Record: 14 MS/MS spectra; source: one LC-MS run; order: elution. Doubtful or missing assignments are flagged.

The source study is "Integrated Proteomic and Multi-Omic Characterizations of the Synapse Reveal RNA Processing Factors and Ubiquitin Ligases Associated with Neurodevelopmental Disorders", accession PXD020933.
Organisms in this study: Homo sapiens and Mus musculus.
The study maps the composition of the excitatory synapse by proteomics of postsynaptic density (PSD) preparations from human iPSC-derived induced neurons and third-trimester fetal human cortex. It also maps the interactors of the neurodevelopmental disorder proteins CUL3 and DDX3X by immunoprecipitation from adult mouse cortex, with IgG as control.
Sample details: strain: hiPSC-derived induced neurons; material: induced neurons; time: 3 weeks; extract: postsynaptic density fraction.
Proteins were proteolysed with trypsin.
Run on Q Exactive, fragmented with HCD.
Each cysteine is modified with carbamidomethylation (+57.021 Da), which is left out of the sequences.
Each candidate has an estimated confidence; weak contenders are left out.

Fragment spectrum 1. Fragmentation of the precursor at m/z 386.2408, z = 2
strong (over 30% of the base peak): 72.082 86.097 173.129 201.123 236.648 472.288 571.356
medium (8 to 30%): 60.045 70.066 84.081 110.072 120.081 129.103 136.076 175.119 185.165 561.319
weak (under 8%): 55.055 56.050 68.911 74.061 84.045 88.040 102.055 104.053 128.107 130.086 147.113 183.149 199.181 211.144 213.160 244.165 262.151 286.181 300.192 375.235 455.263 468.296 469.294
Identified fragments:
| m/z | ion |
|---|---|
| 173.129 | a2 |
| 472.288 | y4 |
| 86.097 | L/I immonium |
| 201.123 | b2 |
| 72.082 | V immonium |
| 236.648 | y4^2 |
| 571.356 | y5 |
| 70.066 | P immonium |
| 175.119 | y1 |
| 185.165 | int(IV-28) |
| 60.045 | a1 |
| 375.235 | y3 |
| 183.149 | int(PI-28) |
| 286.181 | y5^2 |
| 262.151 | y2 |
| 300.192 | b3 |
| 211.144 | int(PI) |
| 213.160 | int(IV) |
| 455.263 | y4-17 |
Peptide: SIVPISR 70%

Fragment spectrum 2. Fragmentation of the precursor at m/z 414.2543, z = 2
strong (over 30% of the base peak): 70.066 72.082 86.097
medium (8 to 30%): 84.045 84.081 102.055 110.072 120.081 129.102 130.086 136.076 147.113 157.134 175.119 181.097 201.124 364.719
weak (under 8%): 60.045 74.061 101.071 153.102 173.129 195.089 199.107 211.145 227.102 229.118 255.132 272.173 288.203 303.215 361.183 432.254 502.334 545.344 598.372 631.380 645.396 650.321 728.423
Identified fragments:
| m/z | ion |
|---|---|
| 70.066 | P immonium |
| 72.082 | V immonium |
| 129.102 | y1-18 |
| 84.081 | K-17 immonium |
| 364.719 | y6^2 |
| 84.045 | E-18 immonium |
| 102.055 | E immonium |
| 147.113 | y1 |
| 130.086 | y1-17 |
| 631.380 | y5 |
| 502.334 | y4 |
| 728.423 | y6 |
| 101.071 | Q immonium |
Peptide: VPEVQKK 45% or VPETLLR 30%
Another sequence also explains some of the peaks.

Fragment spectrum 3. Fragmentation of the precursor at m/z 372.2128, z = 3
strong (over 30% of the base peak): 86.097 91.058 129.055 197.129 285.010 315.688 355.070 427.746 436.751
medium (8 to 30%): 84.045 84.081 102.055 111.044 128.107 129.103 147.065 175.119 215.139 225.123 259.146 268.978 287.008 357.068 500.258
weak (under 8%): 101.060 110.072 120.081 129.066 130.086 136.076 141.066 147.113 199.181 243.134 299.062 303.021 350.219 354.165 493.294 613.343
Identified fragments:
| m/z | ion |
|---|---|
| 86.097 | L/I immonium |
| 436.751 | y7^2 |
| 315.688 | y5^2 |
| 427.746 | y7-18^2 |
| 259.146 | y4^2 |
| 215.139 | a2 |
| 102.055 | a1 |
| 84.045 | E-18 immonium |
| 500.258 | y4-17 |
| 175.119 | y1 |
| 225.123 | b2-18 |
| 613.343 | y5-17 |
| 493.294 | y8^2 |
| 243.134 | b2 |
| 354.165 | b3-18 |
Peptide: ELELLGRER 99%
Molecular formula: C47H83N15O16 | Share of listed intensity explained: 40% | Backbone bonds with an ion: 5 of 8 | Stretches of unproven order: E3-L4, G6-E8

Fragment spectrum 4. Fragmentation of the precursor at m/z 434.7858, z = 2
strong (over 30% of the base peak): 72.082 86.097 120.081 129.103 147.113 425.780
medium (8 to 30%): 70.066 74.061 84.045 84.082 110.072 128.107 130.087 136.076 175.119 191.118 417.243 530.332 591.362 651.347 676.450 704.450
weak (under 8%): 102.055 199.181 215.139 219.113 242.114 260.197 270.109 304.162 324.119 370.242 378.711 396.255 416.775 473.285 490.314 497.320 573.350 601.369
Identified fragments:
| m/z | ion |
|---|---|
| 86.097 | L/I immonium |
| 425.780 | prec-18^2 |
| 84.082 | K-17 immonium |
| 70.066 | P immonium |
| 175.119 | y1 |
| 417.243 | y3 |
| 676.450 | b6-18 |
| 84.045 | E-18 immonium |
| 530.332 | y4 |
| 102.055 | E immonium |
Peptide: KLPIELR 35% or KPLLAQAK 15%
Another sequence also explains some of the peaks.

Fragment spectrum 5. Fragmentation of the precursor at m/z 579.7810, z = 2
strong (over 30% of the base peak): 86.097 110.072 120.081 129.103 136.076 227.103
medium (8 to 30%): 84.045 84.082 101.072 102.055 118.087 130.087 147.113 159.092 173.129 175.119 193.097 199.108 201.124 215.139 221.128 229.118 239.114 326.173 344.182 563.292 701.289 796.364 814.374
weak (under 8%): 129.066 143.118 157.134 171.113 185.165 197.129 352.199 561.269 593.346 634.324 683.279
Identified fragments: none
Peptide: no reliable match

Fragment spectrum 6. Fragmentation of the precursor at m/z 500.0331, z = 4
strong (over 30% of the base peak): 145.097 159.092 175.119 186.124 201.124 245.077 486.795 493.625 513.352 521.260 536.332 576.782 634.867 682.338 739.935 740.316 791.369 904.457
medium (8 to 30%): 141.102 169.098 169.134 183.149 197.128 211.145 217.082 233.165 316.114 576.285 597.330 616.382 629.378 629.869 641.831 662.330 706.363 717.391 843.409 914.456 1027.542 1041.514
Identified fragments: none
Peptide: unidentified

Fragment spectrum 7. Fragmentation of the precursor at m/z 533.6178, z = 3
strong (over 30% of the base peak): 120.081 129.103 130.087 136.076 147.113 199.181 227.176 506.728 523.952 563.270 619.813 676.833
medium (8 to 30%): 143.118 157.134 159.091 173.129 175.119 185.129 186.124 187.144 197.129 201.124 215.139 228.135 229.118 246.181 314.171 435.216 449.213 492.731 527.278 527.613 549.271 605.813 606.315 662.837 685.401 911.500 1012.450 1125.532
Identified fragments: none
Peptide: not identified

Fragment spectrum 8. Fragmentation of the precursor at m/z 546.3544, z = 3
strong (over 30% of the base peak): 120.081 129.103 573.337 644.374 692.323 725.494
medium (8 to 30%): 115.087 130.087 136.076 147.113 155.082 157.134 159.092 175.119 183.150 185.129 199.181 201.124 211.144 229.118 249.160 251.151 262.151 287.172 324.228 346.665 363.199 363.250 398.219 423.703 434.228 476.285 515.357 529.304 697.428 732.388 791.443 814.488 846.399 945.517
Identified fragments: none
Peptide: unassigned

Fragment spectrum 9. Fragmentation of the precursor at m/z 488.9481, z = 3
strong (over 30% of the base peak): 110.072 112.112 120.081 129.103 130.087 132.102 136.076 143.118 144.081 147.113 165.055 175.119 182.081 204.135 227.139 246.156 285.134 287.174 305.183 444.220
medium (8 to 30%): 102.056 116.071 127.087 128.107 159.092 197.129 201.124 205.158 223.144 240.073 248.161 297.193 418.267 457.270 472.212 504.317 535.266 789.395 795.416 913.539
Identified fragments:
| m/z | ion |
|---|---|
| 129.103 | y1-18 |
| 120.081 | F immonium |
| 147.113 | y1 |
| 130.087 | y1-17 |
| 305.183 | y3 |
| 287.174 | y3-18 |
| 201.124 | y4-17^2 |
| 418.267 | y4 |
| 789.395 | b7-17 |
Peptide: TSQVRFSQILASK 70%

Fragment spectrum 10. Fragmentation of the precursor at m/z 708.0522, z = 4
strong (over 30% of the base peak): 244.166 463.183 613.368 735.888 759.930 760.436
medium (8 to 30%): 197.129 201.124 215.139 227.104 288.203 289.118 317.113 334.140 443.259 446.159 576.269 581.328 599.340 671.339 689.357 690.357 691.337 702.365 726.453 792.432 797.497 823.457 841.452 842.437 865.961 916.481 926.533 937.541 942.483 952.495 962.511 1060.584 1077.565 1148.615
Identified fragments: none
Peptide: unknown

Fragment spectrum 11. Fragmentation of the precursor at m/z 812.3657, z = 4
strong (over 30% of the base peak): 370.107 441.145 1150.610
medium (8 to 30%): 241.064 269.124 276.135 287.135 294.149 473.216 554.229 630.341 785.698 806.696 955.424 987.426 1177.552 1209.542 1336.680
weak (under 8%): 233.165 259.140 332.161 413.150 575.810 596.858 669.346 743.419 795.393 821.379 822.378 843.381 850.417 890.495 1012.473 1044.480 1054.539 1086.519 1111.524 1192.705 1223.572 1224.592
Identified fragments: none
Peptide: no reliable match
Part of the spectrum fits: NTAWPYFLPMLNR (2+), giving b3 287.135, b4 473.216, y5 630.341, y6 743.419, y7 890.495, y9 1150.610, y10 1336.680

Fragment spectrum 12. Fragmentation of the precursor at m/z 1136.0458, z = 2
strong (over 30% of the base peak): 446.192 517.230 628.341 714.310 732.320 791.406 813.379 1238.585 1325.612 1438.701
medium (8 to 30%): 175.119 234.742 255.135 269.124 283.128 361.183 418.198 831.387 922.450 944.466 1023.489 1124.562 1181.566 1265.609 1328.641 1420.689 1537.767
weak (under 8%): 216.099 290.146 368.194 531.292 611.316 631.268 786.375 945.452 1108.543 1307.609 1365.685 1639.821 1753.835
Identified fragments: none
Peptide: no reliable match

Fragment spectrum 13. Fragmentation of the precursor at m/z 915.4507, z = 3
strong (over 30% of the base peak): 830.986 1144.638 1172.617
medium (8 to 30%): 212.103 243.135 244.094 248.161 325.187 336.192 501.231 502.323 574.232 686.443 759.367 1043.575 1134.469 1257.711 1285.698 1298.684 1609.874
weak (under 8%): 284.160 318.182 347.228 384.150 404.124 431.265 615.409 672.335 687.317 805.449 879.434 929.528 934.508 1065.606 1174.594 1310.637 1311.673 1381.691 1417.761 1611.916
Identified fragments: none
Peptide: none found

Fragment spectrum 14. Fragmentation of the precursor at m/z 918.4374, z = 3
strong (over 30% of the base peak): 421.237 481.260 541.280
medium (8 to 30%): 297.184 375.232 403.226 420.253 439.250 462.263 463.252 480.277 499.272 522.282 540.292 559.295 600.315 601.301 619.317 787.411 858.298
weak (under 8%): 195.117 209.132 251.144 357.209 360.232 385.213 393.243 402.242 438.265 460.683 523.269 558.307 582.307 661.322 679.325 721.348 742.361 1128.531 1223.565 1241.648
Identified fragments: none
Peptide: none found